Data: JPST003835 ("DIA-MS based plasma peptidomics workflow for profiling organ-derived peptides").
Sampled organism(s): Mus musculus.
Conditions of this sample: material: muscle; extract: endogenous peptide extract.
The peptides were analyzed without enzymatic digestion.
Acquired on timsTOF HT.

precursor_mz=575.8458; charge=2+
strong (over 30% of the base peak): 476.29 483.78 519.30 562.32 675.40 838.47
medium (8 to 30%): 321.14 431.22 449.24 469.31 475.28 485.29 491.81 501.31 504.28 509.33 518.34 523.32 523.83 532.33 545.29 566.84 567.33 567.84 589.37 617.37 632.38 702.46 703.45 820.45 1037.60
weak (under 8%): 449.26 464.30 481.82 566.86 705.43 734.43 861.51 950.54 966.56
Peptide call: IAKYILKNTS 99%
Modifications: none | Molecular formula: C53H91N13O15 | Theoretical neutral mass: 1149.6758 Da | Share of listed intensity explained: 73% | Backbone bonds with an ion: 8 of 9 | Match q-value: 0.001 | From protein: Mast cell carboxypeptidase A (Cpa3, P15089) | Residues: 408-417 | Protein's organism: Mus musculus
Fragment assignments: y8^2+ = 483.78, b4 = 476.29, y7 = 838.47, y9^2+ = 519.30, y5 = 562.32, y6 = 675.40, b5 = 589.37, p-NH3^2+ = 567.33, y4 = 449.24, p-H2O^2+ = 566.84, y8-NH3^2+ = 475.28, b6 = 702.46, y4-H2O = 431.22, y7-H2O = 820.45, y9 = 1037.60, y5-NH3 = 545.29, b9^2+ = 523.32, y3 = 321.14, internal ILKN = 469.31, y8 = 966.56